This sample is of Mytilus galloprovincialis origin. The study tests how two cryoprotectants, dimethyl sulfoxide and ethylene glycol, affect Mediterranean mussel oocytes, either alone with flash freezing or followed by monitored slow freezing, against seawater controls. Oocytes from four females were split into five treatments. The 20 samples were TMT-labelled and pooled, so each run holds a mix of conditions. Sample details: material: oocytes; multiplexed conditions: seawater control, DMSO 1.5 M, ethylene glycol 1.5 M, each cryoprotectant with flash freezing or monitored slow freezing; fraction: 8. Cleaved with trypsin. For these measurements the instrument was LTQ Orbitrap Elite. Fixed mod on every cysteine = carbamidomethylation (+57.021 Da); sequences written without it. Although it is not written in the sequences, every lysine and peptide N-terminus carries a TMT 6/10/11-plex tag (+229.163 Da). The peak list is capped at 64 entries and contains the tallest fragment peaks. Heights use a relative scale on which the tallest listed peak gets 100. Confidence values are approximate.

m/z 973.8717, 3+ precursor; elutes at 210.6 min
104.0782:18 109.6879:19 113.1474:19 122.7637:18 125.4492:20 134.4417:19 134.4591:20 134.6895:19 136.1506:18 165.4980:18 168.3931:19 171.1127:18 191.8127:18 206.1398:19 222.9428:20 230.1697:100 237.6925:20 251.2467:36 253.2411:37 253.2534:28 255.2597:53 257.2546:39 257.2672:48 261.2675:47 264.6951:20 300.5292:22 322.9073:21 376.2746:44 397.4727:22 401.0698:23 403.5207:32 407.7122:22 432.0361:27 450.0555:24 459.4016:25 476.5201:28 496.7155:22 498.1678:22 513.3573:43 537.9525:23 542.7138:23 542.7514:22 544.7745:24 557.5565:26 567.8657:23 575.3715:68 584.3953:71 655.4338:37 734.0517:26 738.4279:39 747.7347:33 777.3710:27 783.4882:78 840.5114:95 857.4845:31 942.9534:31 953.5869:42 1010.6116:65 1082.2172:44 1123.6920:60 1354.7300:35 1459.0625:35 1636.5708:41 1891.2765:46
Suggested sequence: IGIAAQGIGIAQASLECAIDYAQK [0.90]
Calculated mass: 2918.5941 Da
Precursor mass error: -0.3 ppm
Share of listed intensity explained: 35%
Backbone bonds with an ion: 11 of 23
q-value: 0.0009
Measured neutral mass: 2918.593 Da
Residues whose order the peaks leave open: I1-I3, A11-D20, A22-Q23
Peaks accounted for:
- 230.1697: tag ion
- 376.2746: y1
- 513.3573: b3
- 575.3715: y3
- 584.3953: b4
- 655.4338: b5
- 738.4279: y4
- 783.4882: b6
- 840.5114: b7
- 953.5869: b8
- 1010.6116: b9
- 1123.6920: b10